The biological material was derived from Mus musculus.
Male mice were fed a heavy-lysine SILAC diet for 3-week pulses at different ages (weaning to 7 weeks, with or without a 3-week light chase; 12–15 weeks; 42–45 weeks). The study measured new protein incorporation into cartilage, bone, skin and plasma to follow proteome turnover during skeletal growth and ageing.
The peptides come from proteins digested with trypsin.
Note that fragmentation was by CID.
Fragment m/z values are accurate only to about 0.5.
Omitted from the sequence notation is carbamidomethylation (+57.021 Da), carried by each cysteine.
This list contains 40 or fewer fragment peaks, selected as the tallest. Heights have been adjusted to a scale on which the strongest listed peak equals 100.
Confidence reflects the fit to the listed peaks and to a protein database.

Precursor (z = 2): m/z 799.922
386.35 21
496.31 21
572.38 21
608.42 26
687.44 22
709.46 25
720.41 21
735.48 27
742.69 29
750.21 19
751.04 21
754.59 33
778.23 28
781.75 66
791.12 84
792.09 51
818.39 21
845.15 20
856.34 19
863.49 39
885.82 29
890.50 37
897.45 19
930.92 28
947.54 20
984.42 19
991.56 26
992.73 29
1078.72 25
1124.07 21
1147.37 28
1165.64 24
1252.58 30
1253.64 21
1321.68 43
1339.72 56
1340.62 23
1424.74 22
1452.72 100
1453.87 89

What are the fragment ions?
608.42 [y6] | 709.46 [y7 +T] | 856.34 [y8 +F] | 984.42 [y9 +Q] | 890.50 [b7] | 991.56 [b8 +T] | 496.31 [b8++] | 1078.72 [b9 +S] | 1165.64 [b10 +S] | 1252.58 [b11 +S] | 1339.72 [b12 +S] | 1452.72 [b13 +I] | 1321.68 [b12-H2O] | 1424.74 [a13] | 791.12 [p-H2O++] | 1340.62 [b12 isotope] | 1453.87 [b13 isotope]

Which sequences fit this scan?
1) [Acetyl]-TTTIRQFTSSSSIK 99%

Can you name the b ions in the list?
b7, b8, b9, b10, b11, b12 and b13.

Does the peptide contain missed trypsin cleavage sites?
Missed sites: 1, after R5.

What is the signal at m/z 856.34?
The ion y8 gives the peak at m/z 856.34; it corresponds to the last 8 residues (FTSSSSIK), charge 1+.

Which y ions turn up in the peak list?
y6, y7, y8 and y9.